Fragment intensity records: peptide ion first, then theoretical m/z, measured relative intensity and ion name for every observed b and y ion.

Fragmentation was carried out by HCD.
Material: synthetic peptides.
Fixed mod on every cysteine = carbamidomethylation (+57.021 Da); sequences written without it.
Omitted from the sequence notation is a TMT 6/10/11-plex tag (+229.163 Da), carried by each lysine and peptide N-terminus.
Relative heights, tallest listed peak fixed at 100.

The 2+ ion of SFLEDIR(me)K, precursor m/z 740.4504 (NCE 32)
317.2022 10 b1
376.2757 18 y1
387.7554 4 y4++
464.2707 9 b2
546.3925 3 y2
552.8162 5 b7++
577.3547 7 b3
582.3529 2 y7++
659.4766 100 y3
706.3973 8 b4
774.5035 4 y4
821.4243 90 b5
903.5461 3 y5
934.5083 2 b6
1016.6302 4 y6
1104.6251 4 b7
1163.6986 3 y7

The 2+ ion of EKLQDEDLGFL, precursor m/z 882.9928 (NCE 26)
279.1703 6 y2
336.1918 1 y3
359.2128 4 b1
449.2758 2 y4
536.8238 40 b5++
601.3451 11 b6++
658.8585 100 b7++
693.3454 1 y6
715.4006 58 b8++
743.9113 75 b9++
817.4455 83 b10++
829.5547 3 b3
957.6133 2 b4
1072.6403 3 b5
1201.6829 1 b6
1316.7098 2 b7

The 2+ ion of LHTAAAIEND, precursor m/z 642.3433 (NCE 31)
134.0448 3 y1
248.0877 16 y2
343.2543 3 b1
362.2212 64 b5++
377.1303 5 y3
397.7397 100 b6++
454.2818 13 b7++
480.3132 7 b2
490.2144 1 y4
518.8030 18 b8++
575.8245 3 b9++
581.3608 5 b3
652.3979 12 b4
723.4351 18 b5
794.4722 42 b6
907.5563 15 b7
1036.5989 9 b8

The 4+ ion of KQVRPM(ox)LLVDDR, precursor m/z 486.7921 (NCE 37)
175.1190 63 y1
290.1459 100 y2
294.2177 6 b1++
324.2236 4 b4+++
358.2470 8 b2++
405.1729 12 y3
405.5863 2 b6+++
407.7812 8 b3++
443.2810 6 b7+++
480.9757 8 b8+++
485.8317 3 b4++
504.2412 20 y4
513.9985 3 b9+++
552.3408 29 b10+++
590.6831 12 b11+++
617.3253 14 y5
664.4178 3 b7++
720.9599 4 b8++
730.4094 5 y6

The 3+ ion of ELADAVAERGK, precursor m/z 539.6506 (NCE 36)
295.2028 26 y3++
359.2128 18 b1
359.7241 2 y4++
376.2757 7 y1
395.2426 2 y5++
433.2972 29 y2
444.7769 2 y6++
472.2969 10 b2
480.2954 100 y7++
537.8089 2 y8++
543.3340 5 b3
573.3275 4 y9++
592.8273 4 b9++
629.8694 10 y10++
658.3609 34 b4
729.3980 17 b5
789.4780 1 y5
828.4664 5 b6
899.5035 2 b7
1028.5461 1 b8

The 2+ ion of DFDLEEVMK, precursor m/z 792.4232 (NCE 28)
345.1971 31 b1
376.2757 40 y1
492.2656 15 b2
507.3162 36 y2
606.3846 24 y3
607.2925 100 b3
720.3766 18 b4
735.4272 33 y4
849.4192 28 b5
864.4698 20 y5
977.5539 58 y6
978.4617 21 b6
1077.5302 16 b7
1092.5808 12 y7
1208.5707 7 b8
1239.6493 7 y8

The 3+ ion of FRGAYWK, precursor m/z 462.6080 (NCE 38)
267.1735 19 b2++
281.6812 11 y2++
295.6842 7 b3++
331.2028 6 b4++
363.2128 2 y3++
376.2757 100 y1
377.2386 8 b1
398.7314 29 y4++
412.7345 10 b5++
505.2927 3 y6++
505.7741 8 b6++
562.3550 63 y2
661.3983 3 b4
725.4184 10 y3
796.4555 7 y4
824.4617 5 b5
853.4769 6 y5
1010.5410 2 b6

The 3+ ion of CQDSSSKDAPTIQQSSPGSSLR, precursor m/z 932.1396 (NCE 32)
175.1190 16 y1
390.2009 8 b1
518.2595 4 b2
616.3413 18 y6
626.3238 8 b7++
633.2864 33 b3
679.3572 4 y13++
683.8373 100 b8++
703.3734 6 y7
719.3558 37 b9++
790.4053 10 y8
818.4061 16 b11++
874.9481 12 b12++
918.4639 16 y9
938.9774 18 b13++
994.5341 6 y17++
1003.0067 8 b14++
1038.0502 6 y18++
1046.5225 22 y10
1081.5662 47 y19++
1090.0387 12 b16++
1139.0796 6 y20++
1159.6066 6 y11
1203.1089 6 y21++
1310.6499 10 b21++
1357.7070 22 y13
1428.7441 35 y14